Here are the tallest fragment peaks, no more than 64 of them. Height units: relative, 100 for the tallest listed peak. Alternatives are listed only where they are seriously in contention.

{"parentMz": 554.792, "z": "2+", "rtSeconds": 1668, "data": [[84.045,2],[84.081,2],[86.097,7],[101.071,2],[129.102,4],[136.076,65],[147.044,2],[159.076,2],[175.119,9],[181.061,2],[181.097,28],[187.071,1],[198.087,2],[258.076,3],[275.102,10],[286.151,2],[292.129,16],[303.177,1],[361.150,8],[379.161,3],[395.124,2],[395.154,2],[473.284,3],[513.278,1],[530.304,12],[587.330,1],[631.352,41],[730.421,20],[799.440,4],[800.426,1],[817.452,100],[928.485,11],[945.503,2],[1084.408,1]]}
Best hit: YQSVTGGIQR
ID confidence: confident
Mods: none; Backbone bonds with an ion: 8 of 9; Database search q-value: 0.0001; Neutral mass: 1107.569 Da
Interpreted peaks:
84.045 Q-NH3 immonium
86.097 L/I immonium
101.071 Q immonium
136.076 Y immonium
159.076 int(TG)
175.119 y1
275.102 b2-NH3
286.151 y2-NH3
292.129 b2
303.177 y2
361.150 b3-H2O
379.161 b3
473.284 y4
513.278 y5-NH3
530.304 y5
631.352 y6
730.421 y7
799.440 y8-H2O
800.426 y8-NH3
817.452 y8
928.485 y9-NH3
945.503 y9

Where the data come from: Sample from Schistosoma mansoni. The sample: material: esophageal fragment; time: adult, 45 days after mouse infection. Protease used: trypsin.